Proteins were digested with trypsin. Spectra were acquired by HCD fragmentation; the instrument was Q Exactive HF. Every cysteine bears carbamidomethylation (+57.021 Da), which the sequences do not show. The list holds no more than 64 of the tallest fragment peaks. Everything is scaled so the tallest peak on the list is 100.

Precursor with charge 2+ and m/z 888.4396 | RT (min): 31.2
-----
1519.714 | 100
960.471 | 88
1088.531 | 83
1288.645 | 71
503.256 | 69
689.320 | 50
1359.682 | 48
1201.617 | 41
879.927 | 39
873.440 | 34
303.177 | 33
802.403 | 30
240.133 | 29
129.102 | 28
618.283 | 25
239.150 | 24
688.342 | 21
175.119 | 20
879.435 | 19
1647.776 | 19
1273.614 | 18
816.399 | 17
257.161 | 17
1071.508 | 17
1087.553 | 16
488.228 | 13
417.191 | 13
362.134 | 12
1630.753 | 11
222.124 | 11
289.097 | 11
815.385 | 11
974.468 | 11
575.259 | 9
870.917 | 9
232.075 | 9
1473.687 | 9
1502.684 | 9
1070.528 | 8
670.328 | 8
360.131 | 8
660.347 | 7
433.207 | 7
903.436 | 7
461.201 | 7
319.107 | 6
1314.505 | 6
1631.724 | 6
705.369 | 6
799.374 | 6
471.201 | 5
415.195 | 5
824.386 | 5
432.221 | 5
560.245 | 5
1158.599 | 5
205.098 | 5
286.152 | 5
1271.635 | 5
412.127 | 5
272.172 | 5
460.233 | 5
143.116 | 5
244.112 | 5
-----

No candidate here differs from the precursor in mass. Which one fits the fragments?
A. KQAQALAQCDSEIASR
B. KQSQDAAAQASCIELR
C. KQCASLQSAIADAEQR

C, which is KQCASLQSAIADAEQR. Matched b and y fragment ions: 5 for A, 5 for B and 28 for C.

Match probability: 0.99
Assignments: 175.119 = y1, 232.075 = int CA, 239.150 = b2-18, 240.133 = b2-17, 257.161 = b2, 286.152 = y2-17, 289.097 = int QC, 303.177 = y2, 319.107 = int CAS, 360.131 = int QCA, 415.195 = y3-17, 417.191 = b3, 432.221 = y3, 460.233 = a4, 471.201 = b4-17, 488.228 = b4, 503.256 = y4, 575.259 = b5, 618.283 = y5, 660.347 = a6, 670.328 = b6-18, 688.342 = b6, 689.320 = y6, 799.374 = b7-17, 802.403 = y7, 815.385 = y15-18^2+, 816.399 = b7, 824.386 = y15^2+, 873.440 = y8, 879.435 = precursor-18^2+, 879.927 = precursor-17^2+, 903.436 = b8, 960.471 = y9, 974.468 = b9, 1070.528 = b10-17, 1071.508 = y10-17, 1087.553 = b10, 1088.531 = y10, 1158.599 = b11, 1201.617 = y11, 1273.614 = b12, 1288.645 = y12, 1359.682 = y13, 1473.687 = b14, 1502.684 = y14-17, 1519.714 = y14, 1630.753 = y15-17, 1647.776 = y15